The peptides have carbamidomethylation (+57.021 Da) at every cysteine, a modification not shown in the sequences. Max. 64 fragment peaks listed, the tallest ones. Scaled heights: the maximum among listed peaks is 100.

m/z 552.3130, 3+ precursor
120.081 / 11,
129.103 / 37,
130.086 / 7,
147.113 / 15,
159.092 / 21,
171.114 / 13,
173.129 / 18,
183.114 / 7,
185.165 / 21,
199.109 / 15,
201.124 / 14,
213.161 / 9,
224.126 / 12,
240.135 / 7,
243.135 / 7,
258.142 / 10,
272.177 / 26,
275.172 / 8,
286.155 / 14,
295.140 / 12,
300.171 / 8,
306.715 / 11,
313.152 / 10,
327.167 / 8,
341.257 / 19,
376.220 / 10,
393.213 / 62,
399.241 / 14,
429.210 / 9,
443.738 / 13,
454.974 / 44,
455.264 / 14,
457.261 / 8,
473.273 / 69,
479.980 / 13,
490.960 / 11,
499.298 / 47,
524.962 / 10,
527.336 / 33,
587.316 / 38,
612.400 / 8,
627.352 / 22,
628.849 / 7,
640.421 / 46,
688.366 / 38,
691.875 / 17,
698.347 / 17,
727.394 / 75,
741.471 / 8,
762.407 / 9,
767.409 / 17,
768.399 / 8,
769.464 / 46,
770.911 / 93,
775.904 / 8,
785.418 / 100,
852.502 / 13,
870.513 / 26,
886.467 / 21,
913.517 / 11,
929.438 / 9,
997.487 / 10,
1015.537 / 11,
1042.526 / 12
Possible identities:
1) KLVWIETPTNPTQK [firm]
Modified residues: none | Elemental formula: C76H123N19O22 | Calculated monoisotopic mass: 1653.9090 Da | Mass error: +4.9 ppm | Intensity explained: 61% | From protein: Cystathionine gamma-lyase (CTH, P32929) | Protein positions: 152-165 | Precursor neutral mass: 1653.917 Da
Peak identities:
  785.418 y7
  473.273 y4
  393.213 y7(2+)
  769.464 b6
  640.421 b5
  587.316 y5
  688.366 y6
  129.103 y1-H2O
  527.336 b4
  272.177 internal-WI-CO
  870.513 b7
  185.165 internal-LV-CO
  159.092 imm. W
  886.467 y8
  341.257 b3
  767.409 y7-H2O
  147.113 y1
  199.109 internal-TP
  455.264 y4-H2O
  286.155 internal-VW
  399.241 internal-LVW
  443.738 y8(2+)
  171.114 internal-TP-CO
  852.502 b7-H2O
  295.140 internal-PTN-H2O
  313.152 internal-PTN
  376.220 y3
  258.142 y2-NH3
  213.161 internal-LV
  300.171 internal-WI
  741.471 a6
  768.399 y7-NH3
  327.167 internal-PTQ
  275.172 y2
  130.086 y1-NH3
  243.135 internal-IE

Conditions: Biological source: Homo sapiens. MS/MS fragmentation: HCD.